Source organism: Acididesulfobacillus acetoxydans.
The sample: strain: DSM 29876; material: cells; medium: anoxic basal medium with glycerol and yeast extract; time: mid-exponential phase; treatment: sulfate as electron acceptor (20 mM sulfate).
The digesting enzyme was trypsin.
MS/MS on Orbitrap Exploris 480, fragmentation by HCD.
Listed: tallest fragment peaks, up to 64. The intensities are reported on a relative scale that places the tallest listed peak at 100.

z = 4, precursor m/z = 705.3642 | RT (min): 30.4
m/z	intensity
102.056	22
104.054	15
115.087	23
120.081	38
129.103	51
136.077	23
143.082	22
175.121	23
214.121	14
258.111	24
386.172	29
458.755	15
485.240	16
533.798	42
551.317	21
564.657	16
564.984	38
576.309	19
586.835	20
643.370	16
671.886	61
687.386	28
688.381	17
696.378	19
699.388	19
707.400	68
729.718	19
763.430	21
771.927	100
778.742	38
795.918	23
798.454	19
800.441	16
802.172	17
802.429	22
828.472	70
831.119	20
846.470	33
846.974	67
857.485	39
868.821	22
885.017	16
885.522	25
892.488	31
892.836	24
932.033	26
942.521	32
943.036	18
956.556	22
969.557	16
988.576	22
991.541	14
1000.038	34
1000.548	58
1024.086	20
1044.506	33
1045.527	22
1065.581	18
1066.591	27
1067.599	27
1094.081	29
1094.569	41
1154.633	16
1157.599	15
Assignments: y1 +R 175.121 | y8++ 458.755 | y10++ +GK 551.317 | y11++ +A 586.835 | y12++ +L 643.370 | y13++ +G 671.886 | y14++ +A 707.400 | y15++ +E 771.927 | y16++ +I 828.472 | y17++ +L 885.017 | y18++ +D 942.521 | y19++ +D 1000.038 | y21++ +GM 1094.081 | y21+++ 729.718 | y22+++ +F 778.742 | b3 +AGE 258.111 | b4 +Q 386.172 | b5 +V 485.240 | y7-NH3 802.429 | y11-H2O 1154.633 | y19-NH3++ 991.541 | imm. E 102.056 | imm. M 104.054 | imm. F 120.081 | y17++ isotope 885.522 | y19++ isotope 1000.548
Possible identities:
* AGEQVFGMDDLIEAGLAGKPSSADKRR (prob. 99%)
Mods: none | Molecular formula: C119H196N36O41S | Calculated monoisotopic mass: 2817.4079 Da | Mass error: +7.0 ppm | Intensity explained: 46% | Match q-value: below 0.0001 | Protein's organism: Acididesulfobacillus acetoxydans | Measured neutral mass: 2817.428 Da | Stretches of unproven order: A1-E3, G7-M8, G18-K19, P20-R26